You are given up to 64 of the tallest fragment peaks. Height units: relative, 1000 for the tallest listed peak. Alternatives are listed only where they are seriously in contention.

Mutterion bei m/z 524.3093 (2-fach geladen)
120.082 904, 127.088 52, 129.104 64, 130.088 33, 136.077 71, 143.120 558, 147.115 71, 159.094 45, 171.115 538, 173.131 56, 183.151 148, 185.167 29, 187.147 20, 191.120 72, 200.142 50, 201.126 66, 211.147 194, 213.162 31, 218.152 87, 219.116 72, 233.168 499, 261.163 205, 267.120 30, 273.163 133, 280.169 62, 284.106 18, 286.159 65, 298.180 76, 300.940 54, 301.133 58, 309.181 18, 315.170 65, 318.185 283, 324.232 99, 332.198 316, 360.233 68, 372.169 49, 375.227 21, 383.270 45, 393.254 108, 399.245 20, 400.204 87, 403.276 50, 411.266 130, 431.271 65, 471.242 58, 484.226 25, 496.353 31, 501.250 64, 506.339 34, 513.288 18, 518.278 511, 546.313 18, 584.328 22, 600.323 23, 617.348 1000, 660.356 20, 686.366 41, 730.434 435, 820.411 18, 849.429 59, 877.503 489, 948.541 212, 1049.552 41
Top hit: VAFIVWNAK
Conf.: confident, 99%
Modifications: none
Bond coverage: 8 of 8
Protein's organism: Leuconostoc gelidum
Stretches of unproven order: none
Explained peaks:
  147.115 y1
  218.152 y2
  332.198 y3
  518.278 y4
  617.348 y5
  309.181 y5++
  730.434 y6
  877.503 y7
  948.541 y8
  171.115 b2
  318.185 b3
  431.271 b4
  129.104 y1-H2O
  130.088 y1-NH3
  200.142 y2-H2O
  201.126 y2-NH3
  315.170 y3-NH3
  501.250 y4-NH3
  600.323 y5-NH3
  143.120 a2
  403.276 a4
  185.167 int(IV-CO)
  191.120 int(AF-CO)
  213.162 int(IV)
  219.116 int(AF)
  233.168 int(FI-CO)
  261.163 int(FI)
  286.159 int(VW)
  301.133 int(WN)
  360.233 int(FIV)
  372.169 int(WNA)
  399.245 int(IVW)
  400.204 int(VWN)
  471.242 int(VWNA)
  513.288 int(IVWN)
  546.313 int(FIVW)
  120.082 F immonium
  159.094 W immonium

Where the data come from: The sample was digested using trypsin. Instrument: Q Exactive HF-X (fragmentation by HCD).